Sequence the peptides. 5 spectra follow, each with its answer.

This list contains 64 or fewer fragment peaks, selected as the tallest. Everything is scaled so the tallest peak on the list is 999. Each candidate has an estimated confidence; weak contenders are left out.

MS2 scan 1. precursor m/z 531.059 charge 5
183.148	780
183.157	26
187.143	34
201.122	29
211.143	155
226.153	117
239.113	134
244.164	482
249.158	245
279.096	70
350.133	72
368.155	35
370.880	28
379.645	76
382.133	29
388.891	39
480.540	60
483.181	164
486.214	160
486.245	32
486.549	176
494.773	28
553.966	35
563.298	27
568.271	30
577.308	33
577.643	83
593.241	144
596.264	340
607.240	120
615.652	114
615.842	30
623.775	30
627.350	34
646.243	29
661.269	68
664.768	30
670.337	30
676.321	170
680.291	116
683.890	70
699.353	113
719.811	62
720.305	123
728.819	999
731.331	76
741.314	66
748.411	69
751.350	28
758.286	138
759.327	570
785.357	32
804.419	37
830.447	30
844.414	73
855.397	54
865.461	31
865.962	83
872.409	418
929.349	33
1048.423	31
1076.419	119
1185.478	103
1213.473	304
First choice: THEDLYIIPIPNC[Carbamidomethyl]DRN[Deamidated]GNFHPK
ID confidence: 90%
Could also be: THEDLYIIPIPN[Deamidated]C[Carbamidomethyl]DRNGNFHPK [5%]
The site of the modification is ambiguous.
Modifications: carbamidomethylation on C13 and deamidation on N16; Source protein: Insulin-like growth factor-binding protein 4 (IGFBP4, P22692); Stretches of unproven order: T1-H2, I8-P9, N12-N16, G17-H20, P21-K22
Peak identities under the best match:
y2: 244.164
y6: 699.353
y11^2: 680.291
y12^2: 728.819
y12^3: 486.214
y13^2: 785.357
b2: 239.113
b3: 368.155
b4: 483.181
b5: 596.264
b6: 759.327
b7: 872.409
y2-H2O: 226.153
y12-H2O^2: 719.811
y12-NH3^2: 720.305
b6-H2O: 741.314
a5: 568.271
a6: 731.331
a7: 844.414
internal IP-CO: 183.148
internal IP: 211.143
internal HED: 382.133
internal PNC[Carbamidomethyl]DRN[Deamidated]: 758.286
y12^3 iso1: 486.549

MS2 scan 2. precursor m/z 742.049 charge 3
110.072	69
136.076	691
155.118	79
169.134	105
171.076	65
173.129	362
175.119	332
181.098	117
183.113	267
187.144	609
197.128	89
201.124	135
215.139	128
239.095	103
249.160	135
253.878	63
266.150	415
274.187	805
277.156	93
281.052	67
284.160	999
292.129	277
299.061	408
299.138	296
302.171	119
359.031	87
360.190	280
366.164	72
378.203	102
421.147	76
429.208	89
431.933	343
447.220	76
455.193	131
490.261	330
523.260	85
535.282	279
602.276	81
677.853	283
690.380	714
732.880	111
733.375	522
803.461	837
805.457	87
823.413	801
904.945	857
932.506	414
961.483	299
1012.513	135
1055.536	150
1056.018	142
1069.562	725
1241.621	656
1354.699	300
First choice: ISTLYYQLGDHELSLSEVR picked at isotope +1
ID confidence: 90%
Modifications: none; Source protein: DnaJ homolog subfamily C member 3 (DNAJC3, Q13217); Stretches of unproven order: Y6-Q7, G9-D10, S14-L15, S16-E17
Peak identities:
y1: 175.119
y2: 274.187
y4: 490.261
y6: 690.380
y7: 803.461
y8: 932.506
y9: 1069.562
y9^2: 535.282
y11: 1241.621
y12: 1354.699
y12^2: 677.853
y14^2: 823.413
y15^2: 904.945
y16^2: 961.483
y18^2: 1055.536
b2: 201.124
b3: 302.171
y13-H2O^2: 732.880
y13-NH3^2: 733.375
b2-H2O: 183.113
b3-H2O: 284.160
a2: 173.129
internal TL-CO: 187.144
internal TL-H2O: 197.128
internal TL: 215.139
internal LY-CO: 249.160
internal LY: 277.156
internal YQ: 292.129
internal TLY-H2O: 360.190
internal TLY: 378.203
internal YYQ: 455.193
immonium H: 110.072
immonium Y: 136.076

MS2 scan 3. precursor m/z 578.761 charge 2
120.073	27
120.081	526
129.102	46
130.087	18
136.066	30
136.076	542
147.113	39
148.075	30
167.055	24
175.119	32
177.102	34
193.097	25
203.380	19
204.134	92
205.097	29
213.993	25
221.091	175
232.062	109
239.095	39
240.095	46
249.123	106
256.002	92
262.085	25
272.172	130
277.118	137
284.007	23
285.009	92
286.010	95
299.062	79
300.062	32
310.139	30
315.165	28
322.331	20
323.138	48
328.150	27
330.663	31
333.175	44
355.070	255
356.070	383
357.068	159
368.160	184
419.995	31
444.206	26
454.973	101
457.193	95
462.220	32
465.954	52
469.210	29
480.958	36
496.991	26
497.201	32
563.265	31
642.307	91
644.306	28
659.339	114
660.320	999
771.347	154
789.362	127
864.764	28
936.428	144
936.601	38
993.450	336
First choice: YGFEPTQ[Deamidated]EGK
ID confidence: 99%
Modifications: deamidation on Q7; Source protein: Large ribosomal subunit protein mL41 (MRPL41, Q8IXM3); Stretches of unproven order: none
Peak identities:
y1: 147.113
y2: 204.134
y3: 333.175
y4: 462.220
y5: 563.265
y6: 660.320
y6^2: 330.663
y7: 789.362
y8: 936.428
y9: 993.450
b2: 221.091
b3: 368.160
b4: 497.201
y1-H2O: 129.102
y1-NH3: 130.087
y3-H2O: 315.165
y4-H2O: 444.206
y6-H2O: 642.307
y7-H2O: 771.347
a2: 193.097
a4: 469.210
internal GF-CO: 177.102
internal GF: 205.097
internal FE-CO: 249.123
internal FE: 277.118
internal EPT-H2O: 310.139
internal EPT: 328.150
internal EPTQ[Deamidated]: 457.193
immonium F: 120.081
immonium Y: 136.076

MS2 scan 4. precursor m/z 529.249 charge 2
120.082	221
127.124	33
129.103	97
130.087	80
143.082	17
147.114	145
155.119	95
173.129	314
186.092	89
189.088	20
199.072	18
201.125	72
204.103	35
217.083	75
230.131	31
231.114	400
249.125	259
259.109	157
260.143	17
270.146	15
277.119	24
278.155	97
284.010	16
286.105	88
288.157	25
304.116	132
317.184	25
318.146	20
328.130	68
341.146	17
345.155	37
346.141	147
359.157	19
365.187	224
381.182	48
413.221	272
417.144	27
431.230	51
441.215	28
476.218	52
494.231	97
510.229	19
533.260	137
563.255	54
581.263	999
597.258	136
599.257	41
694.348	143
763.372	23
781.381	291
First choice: Q[Deamidated]FSISESMK
ID confidence: 99%
Modifications: deamidation on Q1; Source protein: Succinate dehydrogenase assembly factor 3, mitochondrial (SDHAF3, Q9NRP4); Stretches of unproven order: Q1-F2
Peak identities:
y1: 147.114
y2: 278.155
y3: 365.187
y4: 494.231
y5: 581.263
y6: 694.348
y7: 781.381
b2: 277.119
y1-H2O: 129.103
y1-NH3: 130.087
y2-H2O: 260.143
y4-H2O: 476.218
y5-H2O: 563.255
y7-H2O: 763.372
b2-H2O: 259.109
b3-H2O: 346.141
a2: 249.125
internal SI-CO: 173.129
internal SE-CO: 189.088
internal SE-H2O: 199.072
internal SI: 201.125
internal SE: 217.083
internal SIS-H2O: 270.146
internal SES-H2O: 286.105
internal SIS: 288.157
internal SES: 304.116
immonium F: 120.082

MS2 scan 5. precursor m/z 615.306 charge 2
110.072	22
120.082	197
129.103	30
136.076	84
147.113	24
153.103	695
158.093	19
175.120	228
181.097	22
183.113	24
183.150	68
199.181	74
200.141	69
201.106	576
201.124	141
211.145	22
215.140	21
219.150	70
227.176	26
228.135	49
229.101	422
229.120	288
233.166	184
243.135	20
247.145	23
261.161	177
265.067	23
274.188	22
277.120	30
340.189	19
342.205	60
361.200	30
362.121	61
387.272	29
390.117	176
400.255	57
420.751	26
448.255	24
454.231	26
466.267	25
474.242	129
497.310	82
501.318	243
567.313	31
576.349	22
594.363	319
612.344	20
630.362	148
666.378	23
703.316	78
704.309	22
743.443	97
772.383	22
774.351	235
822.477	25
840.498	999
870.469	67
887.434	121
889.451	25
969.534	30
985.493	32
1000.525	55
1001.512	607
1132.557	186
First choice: PMC[Carbamidomethyl]PLENLVR picked at isotope +1
ID confidence: 90%
Modifications: carbamidomethylation on C3; Source protein: 2-phosphoxylose phosphatase 1 (PXYLP1, Q8TE99); Stretches of unproven order: P1-M2
Peak identities:
y1: 175.120
y2: 274.188
y3: 387.272
y4: 501.318
y5: 630.362
y6: 743.443
y7: 840.498
y7^2: 420.751
y8: 1000.525
b2: 229.101
y1-NH3: 158.093
y5-H2O: 612.344
a2: 201.106
internal PLE: 340.189
internal PLEN: 454.231
internal PLENL: 567.313

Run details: Sample organism: Homo sapiens. The peptides come from proteins digested with trypsin. The spectra were recorded with HCD fragmentation.